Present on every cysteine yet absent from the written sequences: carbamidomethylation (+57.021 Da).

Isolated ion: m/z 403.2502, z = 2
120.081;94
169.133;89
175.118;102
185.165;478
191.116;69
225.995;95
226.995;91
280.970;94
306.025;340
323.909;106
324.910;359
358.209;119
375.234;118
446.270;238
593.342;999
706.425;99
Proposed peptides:
  VLFALSR (99%)
Modifications: none
Elemental formula: C38H64N10O9
Mass error: +0.1 ppm
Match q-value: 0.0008
Measured neutral mass: 804.486 Da
Fragment assignments:
F immonium	120.081
y1	175.118
a2	185.165
y3-NH3	358.209
y3	375.234
y4	446.270
y5	593.342
y6	706.425

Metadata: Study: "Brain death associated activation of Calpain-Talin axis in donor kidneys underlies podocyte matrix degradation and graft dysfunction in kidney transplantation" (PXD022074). Source species: Homo sapiens. Recorded for this sample: run type: fraction series; material: kidney cortex biopsy, pooled; fraction: gel slice 20. Enzymatic digestion was performed using trypsin. Tandem mass spectra were obtained on Q Exactive HF.